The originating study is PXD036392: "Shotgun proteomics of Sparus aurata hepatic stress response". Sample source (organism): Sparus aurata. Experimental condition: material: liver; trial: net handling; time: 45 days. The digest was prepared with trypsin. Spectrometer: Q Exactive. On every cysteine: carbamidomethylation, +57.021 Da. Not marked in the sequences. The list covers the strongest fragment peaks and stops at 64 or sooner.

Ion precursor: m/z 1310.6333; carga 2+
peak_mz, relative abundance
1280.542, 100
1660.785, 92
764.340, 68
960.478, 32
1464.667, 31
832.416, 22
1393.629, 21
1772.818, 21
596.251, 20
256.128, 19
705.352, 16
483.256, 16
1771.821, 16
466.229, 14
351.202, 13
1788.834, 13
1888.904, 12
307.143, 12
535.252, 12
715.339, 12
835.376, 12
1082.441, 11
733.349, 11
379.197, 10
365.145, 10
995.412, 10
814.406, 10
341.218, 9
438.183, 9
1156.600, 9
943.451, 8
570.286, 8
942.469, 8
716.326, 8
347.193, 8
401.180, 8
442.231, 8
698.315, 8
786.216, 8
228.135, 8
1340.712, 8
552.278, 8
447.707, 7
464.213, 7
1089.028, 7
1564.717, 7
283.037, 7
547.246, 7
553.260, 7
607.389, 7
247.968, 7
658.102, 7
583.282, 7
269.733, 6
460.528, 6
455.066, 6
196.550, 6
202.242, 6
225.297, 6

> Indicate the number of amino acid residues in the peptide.
A total of 25 residues.

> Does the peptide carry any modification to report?
No, nothing to report.

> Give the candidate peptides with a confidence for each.
PASLNSYVQPVALPTSCAPAGTMCK (prob. 0.99)

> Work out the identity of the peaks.
| m/z | ion |
|---|---|
| 307.143 | y2 |
| 438.183 | y3 |
| 596.251 | y5 |
| 764.340 | y7 |
| 835.376 | y8 |
| 995.412 | y9 |
| 1082.441 | y10 |
| 1280.542 | y12 |
| 1393.629 | y13 |
| 1464.667 | y14 |
| 1660.785 | y16 |
| 1788.834 | y17 |
| 256.128 | b3 |
| 483.256 | b5 |
| 570.286 | b6 |
| 733.349 | b7 |
| 832.416 | b8 |
| 960.478 | b9 |
| 1156.600 | b11 |
| 1340.712 | b13 |
| 1771.821 | y17-NH3 |
| 351.202 | b4-H2O |
| 466.229 | b5-NH3 |
| 552.278 | b6-H2O |
| 553.260 | b6-NH3 |
| 715.339 | b7-H2O |
| 716.326 | b7-NH3 |
| 814.406 | b8-H2O |
| 942.469 | b9-H2O |
| 943.451 | b9-NH3 |
| 228.135 | a3 |
| 705.352 | a7 |
| 365.145 | int. NSY |
| 464.213 | int. NSYV |
| 1772.818 | y17-NH3 isotope |

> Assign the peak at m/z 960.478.
You are looking at b9 at m/z 960.478, which corresponds to the first 9 residues (PASLNSYVQ), charge 1+.

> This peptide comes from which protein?
trypsin (LOC115566656, A0A671WIL2), residues 145 to 169; the same sequence is also encoded elsewhere (other genes: 1).

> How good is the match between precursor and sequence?
The expected m/z is 1310.6320, making the error +1.0 ppm.